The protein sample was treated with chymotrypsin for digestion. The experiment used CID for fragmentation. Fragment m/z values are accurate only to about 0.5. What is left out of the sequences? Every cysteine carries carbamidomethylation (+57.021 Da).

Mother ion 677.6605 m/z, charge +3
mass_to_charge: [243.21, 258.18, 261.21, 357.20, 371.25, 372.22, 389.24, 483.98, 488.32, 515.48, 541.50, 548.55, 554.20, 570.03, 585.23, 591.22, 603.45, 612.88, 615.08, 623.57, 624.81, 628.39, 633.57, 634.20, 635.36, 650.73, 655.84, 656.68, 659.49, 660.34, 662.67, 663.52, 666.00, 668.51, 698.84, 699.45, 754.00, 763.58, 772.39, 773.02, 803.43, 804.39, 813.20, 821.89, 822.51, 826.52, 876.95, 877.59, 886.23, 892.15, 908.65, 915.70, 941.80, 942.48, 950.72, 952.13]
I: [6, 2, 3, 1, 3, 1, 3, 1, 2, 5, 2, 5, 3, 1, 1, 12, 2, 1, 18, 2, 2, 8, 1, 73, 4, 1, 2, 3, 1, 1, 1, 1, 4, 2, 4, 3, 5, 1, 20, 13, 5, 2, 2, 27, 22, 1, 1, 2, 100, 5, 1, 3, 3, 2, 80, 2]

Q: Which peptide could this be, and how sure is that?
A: TFNKDGFRDFPAM[Oxidation]VQEL
Estimated probability: 99%

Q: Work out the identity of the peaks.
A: y2 +EL = 261.21 | y3 +Q = 389.24 | y7 = 803.43 | y15(2+) = 892.15 | b10(2+) = 615.08 | b12(2+) +PA = 698.84 | b13(2+) +M[Oxidation] = 772.39 | b14(2+) +V = 821.89 | b15(2+) +Q = 886.23 | b15(3+) = 591.22 | b16(2+) +E = 950.72 | b16(3+) = 634.20 | y2-18 = 243.21 | y3-18 = 371.25 | y7 M+1 = 804.39

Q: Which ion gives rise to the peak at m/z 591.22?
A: Ion b15(3+) is the peak at m/z 591.22: the first 15 residues (TFNKDGFRDFPAMVQ), charge 3+.

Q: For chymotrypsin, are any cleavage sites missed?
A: missed=2; after F2 and F7.

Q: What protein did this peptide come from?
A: Lysosomal alpha-glucosidase (GAA, P10253), residues 415 to 431.